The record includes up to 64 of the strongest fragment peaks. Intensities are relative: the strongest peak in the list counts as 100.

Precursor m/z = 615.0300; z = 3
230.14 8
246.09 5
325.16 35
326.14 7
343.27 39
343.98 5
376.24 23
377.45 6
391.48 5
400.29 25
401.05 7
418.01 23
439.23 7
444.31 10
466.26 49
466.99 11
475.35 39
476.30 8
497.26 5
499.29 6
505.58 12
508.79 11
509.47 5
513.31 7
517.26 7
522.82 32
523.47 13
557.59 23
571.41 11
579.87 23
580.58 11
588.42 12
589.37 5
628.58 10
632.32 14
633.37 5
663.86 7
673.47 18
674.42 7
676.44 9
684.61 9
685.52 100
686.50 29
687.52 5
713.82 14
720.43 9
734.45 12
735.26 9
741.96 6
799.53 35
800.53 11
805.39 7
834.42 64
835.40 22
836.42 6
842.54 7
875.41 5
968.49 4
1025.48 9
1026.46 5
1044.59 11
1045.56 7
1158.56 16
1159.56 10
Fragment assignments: 376.24 -> y1, 475.35 -> y2, 588.42 -> y3, 685.52 -> y4, 343.27 -> y4^2, 799.53 -> y5, 400.29 -> y5^2, 505.58 -> y7^2, 720.43 -> b4, 834.42 -> b5, 466.26 -> b6^2, 1044.59 -> b7, 522.82 -> b7^2, 1158.56 -> b8, 579.87 -> b8^2, 628.58 -> b9^2, 734.45 -> b11^2, 476.30 -> y2 M+1, 686.50 -> y4 M+1, 800.53 -> y5 M+1, 835.40 -> b5 M+1, 1045.56 -> b7 M+1, 1159.56 -> b8 M+1
Putative peptide: [TMT6plex]-TM[Oxidation]EINPLNPIVK[TMT6plex] [99%]
Modified residues: a TMT 6/10/11-plex tag on the N-terminus, oxidation on M2 and a TMT 6/10/11-plex tag on K12 | Mass error: -0.5 ppm | Explained intensity: 61% | Bonds covered: 8 of 11 | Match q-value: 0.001 | Order not shown by the fragments: T1-I4

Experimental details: The specimen is from Pelagomonas calceolata. The sample: strain: CCMP1756; material: cells; medium: Aquil synthetic seawater; mixed conditions: iron replete, deplete and resupply at high and low light, day and night, plus pooled reference; fraction: 3. Proteins were subjected to digestion with trypsin. Fragment spectra were generated by CID and measured on LTQ Orbitrap Velos. Fragment m/z values are accurate only to about 0.5.